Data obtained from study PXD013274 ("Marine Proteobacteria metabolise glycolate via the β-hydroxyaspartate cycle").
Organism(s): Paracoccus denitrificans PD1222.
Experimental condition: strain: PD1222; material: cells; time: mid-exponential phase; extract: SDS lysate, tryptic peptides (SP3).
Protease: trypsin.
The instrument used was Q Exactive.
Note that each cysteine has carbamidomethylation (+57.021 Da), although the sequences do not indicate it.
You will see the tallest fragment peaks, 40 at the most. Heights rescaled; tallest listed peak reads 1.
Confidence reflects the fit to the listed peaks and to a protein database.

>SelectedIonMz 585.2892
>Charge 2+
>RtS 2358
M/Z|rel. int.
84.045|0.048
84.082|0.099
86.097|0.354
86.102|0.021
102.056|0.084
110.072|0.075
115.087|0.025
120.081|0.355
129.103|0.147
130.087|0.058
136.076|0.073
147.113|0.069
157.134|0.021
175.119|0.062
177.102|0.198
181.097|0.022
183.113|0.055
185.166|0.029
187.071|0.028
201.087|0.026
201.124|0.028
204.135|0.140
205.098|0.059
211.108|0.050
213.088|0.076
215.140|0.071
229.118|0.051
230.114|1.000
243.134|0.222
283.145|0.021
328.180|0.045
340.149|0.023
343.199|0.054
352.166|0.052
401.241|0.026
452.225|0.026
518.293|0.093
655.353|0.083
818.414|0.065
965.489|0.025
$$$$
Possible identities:
1) GFFYHSNIGK - 99%
Calculated mass: 1168.5665 Da
Precursor error: -2.3 ppm
Bonds covered: 6 of 9
Measured neutral mass: 1168.564 Da
Stretches of unproven order: G1-F2, S6-I8
Ion assignments: 147.11 y1, 204.14 y2, 518.29 y5, 655.35 y6, 328.18 y6^2, 818.41 y7, 965.49 y8, 205.10 b2, 352.17 b3, 129.10 y1-H2O, 130.09 y1-NH3, 177.10 a2, 452.23 internal-HSNI, 84.08 imm. K-NH3, 86.10 imm. L/I, 110.07 imm. H, 120.08 imm. F, 136.08 imm. Y